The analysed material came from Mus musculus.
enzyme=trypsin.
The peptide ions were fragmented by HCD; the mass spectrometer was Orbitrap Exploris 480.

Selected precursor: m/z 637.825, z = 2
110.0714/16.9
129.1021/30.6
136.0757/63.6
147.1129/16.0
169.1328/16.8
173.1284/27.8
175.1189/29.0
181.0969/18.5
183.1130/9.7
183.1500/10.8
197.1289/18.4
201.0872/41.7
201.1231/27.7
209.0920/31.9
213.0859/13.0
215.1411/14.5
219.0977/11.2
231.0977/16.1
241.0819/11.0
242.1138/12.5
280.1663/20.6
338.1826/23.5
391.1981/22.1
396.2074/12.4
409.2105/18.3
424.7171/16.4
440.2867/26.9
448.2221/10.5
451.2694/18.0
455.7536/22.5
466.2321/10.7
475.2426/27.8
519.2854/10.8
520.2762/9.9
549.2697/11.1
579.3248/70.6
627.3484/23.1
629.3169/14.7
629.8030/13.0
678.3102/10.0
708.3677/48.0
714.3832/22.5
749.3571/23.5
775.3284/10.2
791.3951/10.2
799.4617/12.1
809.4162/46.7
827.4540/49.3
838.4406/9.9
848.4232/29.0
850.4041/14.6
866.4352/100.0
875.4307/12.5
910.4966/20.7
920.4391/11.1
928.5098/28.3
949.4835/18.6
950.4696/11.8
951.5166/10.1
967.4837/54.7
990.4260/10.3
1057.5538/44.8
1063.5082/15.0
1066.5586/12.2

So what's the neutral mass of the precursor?
In daltons, 1273.635, from (m/z − 1.00728) × 2.

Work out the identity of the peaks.
y1 +R: 175.1189
y2 +Y: 338.1826
y3 +L: 451.2694
y5 +GA: 579.3248
y6 +E: 708.3677
y7 +T: 809.4162
y8 +G: 866.4352
y9 +T: 967.4837
y10 +V: 1066.5586
b2 +(-17.03)-QP: 209.0920
b4 +VT: 409.2105
b5 +G: 466.2321
y7-H2O 2+: 396.2074
y8-H2O: 848.4232
y8-H2O 2+: 424.7171
y9-H2O 2+: 475.2426
b4-H2O: 391.1981
b5-H2O: 448.2221
b6-H2O: 549.2697
b7-H2O: 678.3102
b10-NH3: 920.4391
a2: 181.0969
a3: 280.1663
PV-CO internal: 169.1328
VT-CO internal: 173.1284
VT-H2O internal: 183.1130
PV internal: 197.1289
VT internal: 201.1231
TE-H2O internal: 213.0859
TE internal: 231.0977
imm Y: 136.0757

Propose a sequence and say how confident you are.
1. (-17.03)-QPVTGTEGALYR	secure, 99%

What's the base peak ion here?
At m/z 866.4352: y8, corresponding to the last 8 residues (GTEGALYR), charge 1+.